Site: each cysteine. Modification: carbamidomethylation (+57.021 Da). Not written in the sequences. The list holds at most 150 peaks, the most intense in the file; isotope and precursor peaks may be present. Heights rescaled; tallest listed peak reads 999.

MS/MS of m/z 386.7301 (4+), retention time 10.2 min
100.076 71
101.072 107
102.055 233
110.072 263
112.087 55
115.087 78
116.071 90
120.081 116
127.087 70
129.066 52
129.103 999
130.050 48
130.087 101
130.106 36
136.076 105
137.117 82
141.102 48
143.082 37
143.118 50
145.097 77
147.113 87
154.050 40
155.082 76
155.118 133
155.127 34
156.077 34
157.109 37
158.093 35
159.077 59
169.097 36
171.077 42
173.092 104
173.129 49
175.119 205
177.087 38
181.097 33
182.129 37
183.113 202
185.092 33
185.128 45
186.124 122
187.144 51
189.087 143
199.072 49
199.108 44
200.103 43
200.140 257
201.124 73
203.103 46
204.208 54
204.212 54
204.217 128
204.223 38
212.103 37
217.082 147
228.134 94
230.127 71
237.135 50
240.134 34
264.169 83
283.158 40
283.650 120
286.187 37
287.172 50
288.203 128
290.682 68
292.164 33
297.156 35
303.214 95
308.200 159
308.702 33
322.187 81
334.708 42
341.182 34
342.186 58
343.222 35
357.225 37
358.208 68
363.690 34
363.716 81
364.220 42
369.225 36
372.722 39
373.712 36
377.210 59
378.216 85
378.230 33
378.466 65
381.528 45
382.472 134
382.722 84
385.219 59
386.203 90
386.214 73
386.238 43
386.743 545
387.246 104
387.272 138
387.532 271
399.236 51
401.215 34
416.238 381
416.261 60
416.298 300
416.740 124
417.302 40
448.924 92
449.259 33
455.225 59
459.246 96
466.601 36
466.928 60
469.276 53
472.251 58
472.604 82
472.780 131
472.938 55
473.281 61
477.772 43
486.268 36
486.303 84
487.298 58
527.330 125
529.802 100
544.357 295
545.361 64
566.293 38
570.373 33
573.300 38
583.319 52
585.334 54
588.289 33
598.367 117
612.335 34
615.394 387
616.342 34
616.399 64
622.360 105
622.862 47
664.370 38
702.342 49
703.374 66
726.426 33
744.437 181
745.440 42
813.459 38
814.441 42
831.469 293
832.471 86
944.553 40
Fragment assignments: {"147.113": "y1", "303.214": "y2", "416.298": "y3", "544.357": "y4", "615.394": "y5", "308.200": "y5++", "744.437": "y6", "372.722": "y6++", "831.469": "y7", "416.238": "y7++", "944.553": "y8", "472.780": "y8++", "529.802": "y9++", "622.360": "y11++", "448.924": "y12+++", "472.604": "y13+++", "200.140": "b2", "358.208": "b4", "486.303": "b5", "466.601": "b13+++", "129.103": "y1-H2O", "130.087": "y1-NH3", "286.187": "y2-NH3", "527.330": "y4-NH3", "264.169": "y4-NH3++", "598.367": "y5-NH3", "726.426": "y6-H2O", "363.716": "y6-H2O++", "813.459": "y7-H2O", "814.441": "y7-NH3", "585.334": "y10-NH3++", "664.370": "y12-NH3++", "182.129": "b2-H2O", "183.113": "b2-NH3", "341.182": "b4-NH3", "469.276": "b5-NH3", "583.319": "b6-NH3", "292.164": "b6-NH3++", "612.335": "b12-H2O++", "382.472": "prec-NH3++++", "145.097": "int AT-CO", "155.082": "int AT-H2O", "159.077": "int TG", "173.092": "int AT", "173.129": "int LS-CO", "186.124": "int GK", "189.087": "int SE-CO", "199.072": "int SE-H2O", "200.103": "int AQ", "201.124": "int LS", "217.082": "int SE", "228.134": "int NL", "287.172": "int TGK", "401.215": "int TGKN", "101.072": "Q immonium", "102.055": "E immonium", "112.087": "R-NH3 immonium", "130.106": "y1-H2O 13C", "308.702": "y5++ 13C", "364.220": "y6-H2O++ 13C", "382.722": "prec-NH3++++ 13C", "416.740": "y7++ 13C", "417.302": "y3 13C", "449.259": "y12+++ 13C", "472.938": "y13+++ 13C", "473.281": "y8++ 13C", "545.361": "y4 13C", "616.399": "y5 13C", "622.862": "y11++ 13C", "745.440": "y6 13C", "832.471": "y7 13C"}
Peptide: KATGKNLSEAQLRK [99%]
PTMs: none
Theoretical neutral mass: 1542.8842 Da
Mass error: +4.6 ppm
Bonds covered: 13 of 13
Protein match: Calmodulin-like protein 5 (CALML5, Q9NZT1)
Species: Homo sapiens
Measured neutral mass: 1542.891 Da
Order not fixed by the main ion series: none

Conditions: Species: Homo sapiens. Conditions of this sample: strain: HEK293; material: cells; method: SILAC labelling; fraction: 01. Fragmented using HCD.